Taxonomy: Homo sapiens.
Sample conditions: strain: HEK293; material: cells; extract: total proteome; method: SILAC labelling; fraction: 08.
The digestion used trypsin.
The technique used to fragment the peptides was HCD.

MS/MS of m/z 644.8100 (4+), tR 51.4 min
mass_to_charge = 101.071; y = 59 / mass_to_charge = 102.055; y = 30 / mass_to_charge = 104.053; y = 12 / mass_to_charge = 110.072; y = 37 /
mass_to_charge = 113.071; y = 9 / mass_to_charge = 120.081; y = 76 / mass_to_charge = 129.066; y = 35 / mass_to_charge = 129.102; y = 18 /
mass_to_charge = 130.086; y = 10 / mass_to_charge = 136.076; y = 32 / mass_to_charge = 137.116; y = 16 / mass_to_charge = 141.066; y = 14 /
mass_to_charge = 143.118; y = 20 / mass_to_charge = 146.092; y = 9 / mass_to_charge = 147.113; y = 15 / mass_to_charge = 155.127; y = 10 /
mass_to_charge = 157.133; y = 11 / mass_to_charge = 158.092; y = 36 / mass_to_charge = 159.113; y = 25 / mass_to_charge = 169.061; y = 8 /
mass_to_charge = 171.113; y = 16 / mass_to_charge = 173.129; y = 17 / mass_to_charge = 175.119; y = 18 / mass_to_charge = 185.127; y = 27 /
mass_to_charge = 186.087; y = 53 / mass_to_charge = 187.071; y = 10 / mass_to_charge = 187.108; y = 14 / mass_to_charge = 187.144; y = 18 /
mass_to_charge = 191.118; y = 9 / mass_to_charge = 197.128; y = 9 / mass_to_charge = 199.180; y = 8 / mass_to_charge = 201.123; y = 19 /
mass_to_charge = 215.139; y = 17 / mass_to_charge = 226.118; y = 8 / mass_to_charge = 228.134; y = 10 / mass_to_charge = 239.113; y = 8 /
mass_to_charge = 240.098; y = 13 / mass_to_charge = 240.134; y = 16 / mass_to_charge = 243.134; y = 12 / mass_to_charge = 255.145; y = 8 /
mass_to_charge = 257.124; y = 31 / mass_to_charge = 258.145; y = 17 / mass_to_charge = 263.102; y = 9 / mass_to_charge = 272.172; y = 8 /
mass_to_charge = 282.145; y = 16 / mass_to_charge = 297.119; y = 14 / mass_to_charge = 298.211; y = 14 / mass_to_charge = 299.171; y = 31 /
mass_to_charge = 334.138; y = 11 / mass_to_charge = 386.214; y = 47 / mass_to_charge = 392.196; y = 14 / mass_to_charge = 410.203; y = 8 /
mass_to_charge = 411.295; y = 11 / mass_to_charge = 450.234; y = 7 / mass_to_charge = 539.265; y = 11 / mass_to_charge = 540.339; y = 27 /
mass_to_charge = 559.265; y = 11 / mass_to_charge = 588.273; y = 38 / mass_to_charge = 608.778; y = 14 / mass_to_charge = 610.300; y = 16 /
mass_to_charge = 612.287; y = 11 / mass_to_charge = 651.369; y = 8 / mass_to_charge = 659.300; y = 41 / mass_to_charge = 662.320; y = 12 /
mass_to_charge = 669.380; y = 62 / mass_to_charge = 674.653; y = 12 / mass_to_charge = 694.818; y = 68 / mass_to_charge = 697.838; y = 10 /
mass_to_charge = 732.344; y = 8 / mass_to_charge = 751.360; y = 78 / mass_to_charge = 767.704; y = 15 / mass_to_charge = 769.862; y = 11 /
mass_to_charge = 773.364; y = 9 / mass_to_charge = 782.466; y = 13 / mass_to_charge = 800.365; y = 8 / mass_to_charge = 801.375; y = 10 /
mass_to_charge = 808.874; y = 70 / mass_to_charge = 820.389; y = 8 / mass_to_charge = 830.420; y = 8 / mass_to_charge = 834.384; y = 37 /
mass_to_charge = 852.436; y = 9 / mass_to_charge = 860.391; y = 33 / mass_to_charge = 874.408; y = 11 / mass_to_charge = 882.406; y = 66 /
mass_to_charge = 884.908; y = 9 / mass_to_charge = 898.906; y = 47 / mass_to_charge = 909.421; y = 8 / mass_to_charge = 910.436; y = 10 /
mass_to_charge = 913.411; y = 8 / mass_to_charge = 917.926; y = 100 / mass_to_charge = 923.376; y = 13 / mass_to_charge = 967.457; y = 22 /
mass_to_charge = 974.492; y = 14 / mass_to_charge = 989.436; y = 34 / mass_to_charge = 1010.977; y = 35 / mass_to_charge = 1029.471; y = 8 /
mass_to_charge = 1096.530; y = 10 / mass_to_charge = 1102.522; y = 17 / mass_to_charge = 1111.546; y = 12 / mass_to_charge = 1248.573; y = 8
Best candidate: AGQQGLSVAFDLATHRGYDSDNPR as its M+1 isotope
How sure: 75%
Runners-up: AGQQ(+0.98)GLSVAFDLATHRGYDSDNPR (confidence 15%)
The 1 Da shift has two readings: isotope or deamidation.
Source protein: Methylmalonyl-CoA mutase, mitochondrial (MMUT, P22033)
Taxon: Homo sapiens
Observed mass: 2575.211 Da (M+1 peak)
Labelled peaks (first sequence): a2 (101.071); immonium H (110.072); immonium F (120.081); b2 (129.066); immonium Y (136.076); int(GL-CO) (143.118); int(LA-CO) (157.133); y1-NH3 (158.092); int(SV-CO) (159.113); int(GL) (171.113); int(LS-CO) (173.129); y1 (175.119); int(LA) (185.127); int(GQ) (186.087); int(SV) (187.108); int(LS) (201.123); b3-H2O (239.113); b3-NH3 (240.098); int(GLS-H2O) (240.134); y2-NH3 (255.145); b3 (257.124); int(GLS) (258.145); int(FD) (263.102); y2 (272.172); int(QGL) (299.171); int(AFD) (334.138); y3 (386.214); y5 (588.273); y10++ (608.778); y16+++ (612.287); y11++ (659.300); y12++ (694.818); y13++ (751.360); y14-NH3++ (800.365); y14++ (808.874); y15++ (882.406); y16-NH3++ (909.421); y16++ (917.926); y8 (923.376); y17++ (967.457); y18++ (1010.977)